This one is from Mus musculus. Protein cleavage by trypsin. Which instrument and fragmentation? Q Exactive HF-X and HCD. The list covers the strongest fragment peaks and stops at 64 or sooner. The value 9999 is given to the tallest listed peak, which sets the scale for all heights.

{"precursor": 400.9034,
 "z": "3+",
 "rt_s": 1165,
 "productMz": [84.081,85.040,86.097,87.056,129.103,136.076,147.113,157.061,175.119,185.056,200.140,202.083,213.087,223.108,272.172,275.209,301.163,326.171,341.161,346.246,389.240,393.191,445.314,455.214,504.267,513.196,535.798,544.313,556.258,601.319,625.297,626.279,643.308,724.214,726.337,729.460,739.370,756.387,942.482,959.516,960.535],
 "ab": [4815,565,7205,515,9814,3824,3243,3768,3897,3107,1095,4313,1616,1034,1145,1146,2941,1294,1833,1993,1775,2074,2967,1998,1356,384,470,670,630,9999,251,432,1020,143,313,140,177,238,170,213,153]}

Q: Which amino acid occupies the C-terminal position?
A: Residue: lysine (K).

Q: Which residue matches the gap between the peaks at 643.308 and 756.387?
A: Taking the difference yields 113.079, in agreement with leucine or isoleucine (L/I), residue mass 113.084.

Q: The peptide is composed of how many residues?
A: Residue count: 11.

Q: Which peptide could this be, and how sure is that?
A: IKDDNGLVAKK (confident)

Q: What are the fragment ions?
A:
84.081 → K-17 immonium
86.097 → L/I immonium
87.056 → N immonium
129.103 → y1-18
147.113 → y1
275.209 → y2
346.246 → y3
445.314 → y4
455.214 → b4-17
535.798 → y10-17(2+)
544.313 → y10(2+)
625.297 → b6-18
626.279 → b6-17
643.308 → b6
729.460 → y7
739.370 → b7-17
756.387 → b7
942.482 → y9-17
959.516 → y9

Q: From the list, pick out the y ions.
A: y1, y2, y3, y4, y7, y9 and y10.

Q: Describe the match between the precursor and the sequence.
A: Theoretical m/z = 400.9031, thus error = +0.8 ppm.

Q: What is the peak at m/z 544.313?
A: That peak, m/z 544.313, is y10(2+): the last 10 residues (KDDNGLVAKK), charge 2+.

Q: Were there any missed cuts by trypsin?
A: missed=2; after K2 and K10.